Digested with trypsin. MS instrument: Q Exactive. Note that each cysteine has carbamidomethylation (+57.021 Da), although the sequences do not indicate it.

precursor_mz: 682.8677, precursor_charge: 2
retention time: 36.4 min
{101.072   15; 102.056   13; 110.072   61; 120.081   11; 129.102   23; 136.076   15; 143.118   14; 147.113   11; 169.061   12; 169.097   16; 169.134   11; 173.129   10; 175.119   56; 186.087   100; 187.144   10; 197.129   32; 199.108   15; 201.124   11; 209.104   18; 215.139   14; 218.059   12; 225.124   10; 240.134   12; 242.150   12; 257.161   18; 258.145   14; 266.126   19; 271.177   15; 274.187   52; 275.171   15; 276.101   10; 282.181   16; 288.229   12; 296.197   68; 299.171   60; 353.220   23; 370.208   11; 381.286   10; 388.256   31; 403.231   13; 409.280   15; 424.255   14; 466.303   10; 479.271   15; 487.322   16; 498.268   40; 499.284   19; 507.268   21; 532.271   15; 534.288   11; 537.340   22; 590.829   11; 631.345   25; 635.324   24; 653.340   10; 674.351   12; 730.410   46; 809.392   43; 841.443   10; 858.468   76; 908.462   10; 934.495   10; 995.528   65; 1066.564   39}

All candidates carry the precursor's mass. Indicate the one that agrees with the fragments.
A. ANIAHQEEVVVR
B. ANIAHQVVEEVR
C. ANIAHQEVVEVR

B

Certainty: very strong, 99%
Fragment assignments: Q immonium = 101.072, E immonium = 102.056, H immonium = 110.072, b2-NH3 = 169.061, y1 = 175.119, b2 = 186.087, int AH = 209.104, y2-NH3 = 257.161, int HQ = 266.126, a3 = 271.177, y2 = 274.187, b3 = 299.171, b4 = 370.208, y3 = 403.231, a5 = 479.271, y8²⁺ = 498.268, b5 = 507.268, y4 = 532.271, y5 = 631.345, b6 = 635.324, parent-NH3²⁺ = 674.351, y6 = 730.410, y7-NH3 = 841.443, y7 = 858.468, y8 = 995.528, y9 = 1066.564